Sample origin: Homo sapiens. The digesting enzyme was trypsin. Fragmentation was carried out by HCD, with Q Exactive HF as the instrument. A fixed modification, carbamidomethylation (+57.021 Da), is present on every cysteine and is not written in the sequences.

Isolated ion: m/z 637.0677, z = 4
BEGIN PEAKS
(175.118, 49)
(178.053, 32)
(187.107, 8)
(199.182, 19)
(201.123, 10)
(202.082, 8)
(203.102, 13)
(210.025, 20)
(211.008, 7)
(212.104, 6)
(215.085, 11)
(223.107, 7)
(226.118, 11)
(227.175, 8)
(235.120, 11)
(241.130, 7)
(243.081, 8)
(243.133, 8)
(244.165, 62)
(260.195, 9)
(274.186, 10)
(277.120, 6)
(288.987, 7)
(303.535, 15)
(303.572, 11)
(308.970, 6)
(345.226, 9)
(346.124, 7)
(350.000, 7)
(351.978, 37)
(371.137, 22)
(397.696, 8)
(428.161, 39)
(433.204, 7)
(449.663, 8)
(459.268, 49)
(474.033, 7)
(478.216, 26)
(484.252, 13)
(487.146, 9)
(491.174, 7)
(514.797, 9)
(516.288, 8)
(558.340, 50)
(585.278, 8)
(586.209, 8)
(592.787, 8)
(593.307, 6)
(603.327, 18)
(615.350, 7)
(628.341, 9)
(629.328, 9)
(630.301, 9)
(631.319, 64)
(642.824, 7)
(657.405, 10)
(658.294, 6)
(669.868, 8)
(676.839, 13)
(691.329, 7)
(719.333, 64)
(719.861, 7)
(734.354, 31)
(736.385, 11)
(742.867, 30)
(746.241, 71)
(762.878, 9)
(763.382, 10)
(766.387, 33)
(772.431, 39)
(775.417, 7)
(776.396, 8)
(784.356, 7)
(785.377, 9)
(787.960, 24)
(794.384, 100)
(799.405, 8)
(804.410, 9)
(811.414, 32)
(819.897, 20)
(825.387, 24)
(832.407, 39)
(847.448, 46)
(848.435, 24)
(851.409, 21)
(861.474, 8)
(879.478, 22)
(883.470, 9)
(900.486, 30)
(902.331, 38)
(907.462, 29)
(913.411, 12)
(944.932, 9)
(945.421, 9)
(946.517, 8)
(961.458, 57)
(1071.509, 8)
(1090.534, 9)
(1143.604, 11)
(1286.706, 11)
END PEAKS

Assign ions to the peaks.
175.12 y1 | 274.19 y2 | 345.23 y3 | 459.27 y4 | 558.34 y5 | 657.41 y6 | 772.43 y7 | 900.49 y8 | 514.80 y9^2+ | 1143.60 y10 | 762.88 y13^2+ | 819.90 y14^2+ | 763.38 y19^3+ | 484.25 b4 | 631.32 b5 | 794.38 b6 | 397.70 b6^2+ | 907.46 b7 | 944.93 b15^2+ | 734.35 b18^3+ | 883.47 y8-NH3 | 241.13 b2-NH3 | 1090.53 b9-H2O | 603.33 a5 | 766.39 a6 | 879.48 a7

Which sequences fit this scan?
TRPEFYLNSYMN[Deamidated]KQDVVNAVR
Reliability: very likely, 95%
Also possible: none in contention